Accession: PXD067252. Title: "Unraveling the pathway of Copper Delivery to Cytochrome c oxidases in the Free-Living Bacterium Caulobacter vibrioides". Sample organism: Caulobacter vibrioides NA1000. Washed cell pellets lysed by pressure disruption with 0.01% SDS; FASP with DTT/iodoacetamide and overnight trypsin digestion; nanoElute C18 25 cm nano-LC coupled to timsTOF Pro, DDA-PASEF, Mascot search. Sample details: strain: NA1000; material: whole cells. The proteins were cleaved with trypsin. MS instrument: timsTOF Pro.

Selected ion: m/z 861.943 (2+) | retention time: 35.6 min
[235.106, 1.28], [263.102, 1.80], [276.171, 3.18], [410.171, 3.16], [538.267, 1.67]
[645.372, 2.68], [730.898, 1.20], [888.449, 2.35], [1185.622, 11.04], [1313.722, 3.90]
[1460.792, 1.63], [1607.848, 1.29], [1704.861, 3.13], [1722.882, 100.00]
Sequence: DFFKPTVQDGNSVLR
Assignment confidence: 0.90
Lower-ranked matches: none
Matched intensity: 95%
Bonds covered: 6 of 14
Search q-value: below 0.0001
From protein: 2-oxoglutarate-dependent ethylene/succinate-forming enzyme (CCNA_00200, A0A0H3C4P2)
Location: 157-171
Measured neutral mass: 1721.871 Da
Order taken from the database: P5-V7, Q8-D9, G10-R15
Identified fragments:
* 235.106 = a(2)
* 263.102 = b(2)
* 410.171 = b(3)
* 538.267 = b(4)
* 645.372 = y(6)
* 730.898 = y(13)(2+)
* 888.449 = y(8)
* 1185.622 = y(11)
* 1313.722 = y(12)
* 1460.792 = y(13)
* 1607.848 = y(14)
* 1722.882 = p